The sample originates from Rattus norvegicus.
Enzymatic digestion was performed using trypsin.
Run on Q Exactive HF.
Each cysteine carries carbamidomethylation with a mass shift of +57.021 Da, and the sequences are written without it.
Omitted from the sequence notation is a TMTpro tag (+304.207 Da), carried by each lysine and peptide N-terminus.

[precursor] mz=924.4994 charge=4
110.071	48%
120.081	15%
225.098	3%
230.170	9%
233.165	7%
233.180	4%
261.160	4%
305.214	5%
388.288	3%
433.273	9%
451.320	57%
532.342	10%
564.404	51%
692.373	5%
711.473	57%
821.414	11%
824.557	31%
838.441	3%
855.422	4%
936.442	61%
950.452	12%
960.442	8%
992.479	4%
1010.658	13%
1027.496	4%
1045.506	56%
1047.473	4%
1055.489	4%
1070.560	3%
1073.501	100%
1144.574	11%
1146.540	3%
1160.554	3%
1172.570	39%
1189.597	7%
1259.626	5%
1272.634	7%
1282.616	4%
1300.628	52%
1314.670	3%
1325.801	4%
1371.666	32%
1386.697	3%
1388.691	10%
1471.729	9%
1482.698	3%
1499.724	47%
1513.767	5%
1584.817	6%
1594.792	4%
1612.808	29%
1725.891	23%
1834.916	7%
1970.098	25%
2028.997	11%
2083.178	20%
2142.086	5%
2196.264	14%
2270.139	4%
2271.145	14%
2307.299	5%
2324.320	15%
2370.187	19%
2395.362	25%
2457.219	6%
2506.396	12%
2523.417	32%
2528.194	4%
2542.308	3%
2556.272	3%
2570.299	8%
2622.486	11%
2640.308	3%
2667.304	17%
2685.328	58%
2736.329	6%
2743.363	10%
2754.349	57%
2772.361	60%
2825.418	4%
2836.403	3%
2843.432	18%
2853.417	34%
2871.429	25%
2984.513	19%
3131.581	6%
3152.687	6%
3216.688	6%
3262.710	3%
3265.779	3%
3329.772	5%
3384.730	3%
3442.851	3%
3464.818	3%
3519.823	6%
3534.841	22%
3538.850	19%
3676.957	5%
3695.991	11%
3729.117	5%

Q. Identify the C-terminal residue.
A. Lysine [K].

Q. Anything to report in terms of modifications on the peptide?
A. No modification to report.

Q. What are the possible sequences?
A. QVCEDHVQAQILPFREDSLDSVLFLK
Chance of being right: 99%

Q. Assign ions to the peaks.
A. 110.071 = Imm-H, 120.081 = Imm-F, 233.165 = internal-LF-CO, 261.160 = internal-LF, 305.214 = cleaved tag, 433.273 = b1, 451.320 = y1, 532.342 = b2, 564.404 = y2, 692.373 = b3, 711.473 = y3, 821.414 = b4, 824.557 = y4, 936.442 = b5, 1010.658 = y6, 1045.506 = a6, 1055.489 = b6-H2O, 1073.501 = b6, 1144.574 = a7, 1172.570 = b7, 1272.634 = a8, 1282.616 = b8-H2O, 1300.628 = b8, 1325.801 = y9, 1371.666 = b9, 1471.729 = a10, 1482.698 = b10-NH3, 1499.724 = b10, 1584.817 = a11, 1594.792 = b11-H2O, 1612.808 = b11, 1725.891 = b12, 1970.098 = y14, 2083.178 = y15, 2196.264 = y16, 2307.299 = y17-NH3, 2324.320 = y17, 2370.187 = b17, 2395.362 = y18, 2457.219 = b18, 2506.396 = y19-NH3, 2523.417 = y19, 2542.308 = a19, 2570.299 = b19, 2622.486 = y20, 2667.304 = b20-H2O, 2685.328 = b20, 2754.349 = b21-H2O, 2772.361 = b21, 2843.432 = a22, 2853.417 = b22-H2O, 2871.429 = b22, 2984.513 = b23, 3131.581 = b24, 3262.710 = y25

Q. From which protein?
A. Cullin-4A (Cul4a, B2RYJ3), residues 108 to 133.

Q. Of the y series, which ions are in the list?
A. y1, y2, y3, y4, y6, y9, y14, y15, y16, y17, y18, y19, y20 and y25.

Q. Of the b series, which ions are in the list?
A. b1, b2, b3, b4, b5, b6, b7, b8, b9, b10, b11, b12, b17, b18, b19, b20, b21, b22, b23 and b24.